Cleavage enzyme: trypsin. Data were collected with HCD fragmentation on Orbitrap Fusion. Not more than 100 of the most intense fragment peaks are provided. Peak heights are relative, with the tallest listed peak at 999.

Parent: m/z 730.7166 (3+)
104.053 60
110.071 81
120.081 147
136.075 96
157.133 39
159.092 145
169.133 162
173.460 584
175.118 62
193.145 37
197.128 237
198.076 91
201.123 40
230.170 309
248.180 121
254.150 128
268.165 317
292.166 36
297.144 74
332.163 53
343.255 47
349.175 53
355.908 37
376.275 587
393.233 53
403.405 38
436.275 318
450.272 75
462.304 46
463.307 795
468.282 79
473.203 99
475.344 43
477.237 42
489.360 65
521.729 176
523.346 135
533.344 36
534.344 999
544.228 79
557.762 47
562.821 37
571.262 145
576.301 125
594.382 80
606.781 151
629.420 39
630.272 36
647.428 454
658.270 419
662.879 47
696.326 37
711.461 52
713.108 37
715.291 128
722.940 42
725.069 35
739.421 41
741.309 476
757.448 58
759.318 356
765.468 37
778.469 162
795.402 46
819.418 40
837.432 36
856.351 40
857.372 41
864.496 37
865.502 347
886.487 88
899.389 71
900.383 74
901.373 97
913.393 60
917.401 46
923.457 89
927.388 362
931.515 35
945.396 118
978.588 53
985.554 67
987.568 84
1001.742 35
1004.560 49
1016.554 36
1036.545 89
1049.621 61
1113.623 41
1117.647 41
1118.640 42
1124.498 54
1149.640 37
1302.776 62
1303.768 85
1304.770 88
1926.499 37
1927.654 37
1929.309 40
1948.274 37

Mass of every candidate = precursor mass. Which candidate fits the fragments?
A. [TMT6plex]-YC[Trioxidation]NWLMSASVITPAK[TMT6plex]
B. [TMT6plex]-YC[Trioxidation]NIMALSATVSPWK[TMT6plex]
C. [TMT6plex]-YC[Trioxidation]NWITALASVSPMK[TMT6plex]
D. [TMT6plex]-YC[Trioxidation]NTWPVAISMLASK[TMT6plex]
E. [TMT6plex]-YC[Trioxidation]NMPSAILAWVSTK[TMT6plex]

D, peptide [TMT6plex]-YC[Trioxidation]NTWPVAISMLASK[TMT6plex].

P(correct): 90%
Fragment assignments:
376.275  y1 +K[TMT6plex]
463.307  y2 +S
534.344  y3 +A
647.428  y4 +L
778.469  y5 +M
865.502  y6 +S
978.588  y7 +I
1049.621  y8 +A
393.233  b1 +[TMT6plex]-Y
544.228  b2 +C[Trioxidation]
658.270  b3 +N
759.318  b4 +T
945.396  b5 +W
629.420  y4-H2O
741.309  b4-H2O
927.388  b5-H2O
1124.498  b7-NH3
630.272  a3
917.401  a5
169.133  int(PV-CO)
197.128  int(PV)
201.123  int(IS)
268.165  int(PVA)
332.163  int(ISM)
468.282  int(PVAIS)
104.053  immonium M
136.075  immonium Y
159.092  immonium W
230.170  whole tag